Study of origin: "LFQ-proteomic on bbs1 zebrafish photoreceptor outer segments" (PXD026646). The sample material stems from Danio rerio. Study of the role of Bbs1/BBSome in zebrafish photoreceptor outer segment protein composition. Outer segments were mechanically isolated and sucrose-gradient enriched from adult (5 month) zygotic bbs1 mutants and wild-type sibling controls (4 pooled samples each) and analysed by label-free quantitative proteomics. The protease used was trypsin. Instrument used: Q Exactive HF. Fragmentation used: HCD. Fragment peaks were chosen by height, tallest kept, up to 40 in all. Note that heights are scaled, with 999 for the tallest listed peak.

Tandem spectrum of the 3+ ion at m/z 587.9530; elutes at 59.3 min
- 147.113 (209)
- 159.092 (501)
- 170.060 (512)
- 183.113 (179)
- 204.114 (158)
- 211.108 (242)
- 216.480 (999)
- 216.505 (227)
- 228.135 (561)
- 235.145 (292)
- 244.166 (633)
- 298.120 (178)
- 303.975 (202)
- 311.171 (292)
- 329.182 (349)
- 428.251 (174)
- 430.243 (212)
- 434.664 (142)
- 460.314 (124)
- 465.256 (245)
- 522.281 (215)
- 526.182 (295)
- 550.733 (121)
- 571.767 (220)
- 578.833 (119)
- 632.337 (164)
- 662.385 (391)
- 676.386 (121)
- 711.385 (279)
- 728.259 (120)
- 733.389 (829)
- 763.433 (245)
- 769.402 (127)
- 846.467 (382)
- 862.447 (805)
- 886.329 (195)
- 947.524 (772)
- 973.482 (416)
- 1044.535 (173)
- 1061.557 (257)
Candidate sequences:
- HNNC[Carbamidomethyl]MASALTPAIYAK (confidence 90%)
Mods: carbamidomethylation on C4; Formula: C75H120N22O23S2; Monoisotopic mass: 1760.8338 Da; Matched intensity: 14%; Cleavages seen: 6 of 15; Protein match: Creatine kinase S-type, mitochondrial (ckmt2a, A0A2R9YJH5); Protein positions: 59-74; Taxon: Danio rerio; Precursor neutral mass: 1760.837 Da
What each peak is:
- 147.113 (209) [y1]
- 159.092 (501) [none]
- 170.060 (512) [none]
- 183.113 (179) [none]
- 204.114 (158) [none]
- 211.108 (242) [none]
- 216.480 (999) [none]
- 216.505 (227) [none]
- 228.135 (561) [none]
- 235.145 (292) [none]
- 244.166 (633) [none]
- 298.120 (178) [none]
- 303.975 (202) [none]
- 311.171 (292) [none]
- 329.182 (349) [none]
- 428.251 (174) [none]
- 430.243 (212) [none]
- 434.664 (142) [b8-H2O++]
- 460.314 (124) [none]
- 465.256 (245) [none]
- 522.281 (215) [none]
- 526.182 (295) [b4]
- 550.733 (121) [b10++]
- 571.767 (220) [none]
- 578.833 (119) [none]
- 632.337 (164) [none]
- 662.385 (391) [y6]
- 676.386 (121) [none]
- 711.385 (279) [none]
- 728.259 (120) [b6]
- 733.389 (829) [none]
- 763.433 (245) [y7]
- 769.402 (127) [none]
- 846.467 (382) [none]
- 862.447 (805) [none]
- 886.329 (195) [b8]
- 947.524 (772) [none]
- 973.482 (416) [none]
- 1044.535 (173) [none]
- 1061.557 (257) [none]
Apparently also in the isolation window: INTLTTTWPK, 2+, precursor 587.83. Ions: b2 228.135, y2 244.166, b3 329.182, y3 430.243, y5 632.337, y6 733.389, y7 846.467, y8 947.524, y9 1061.557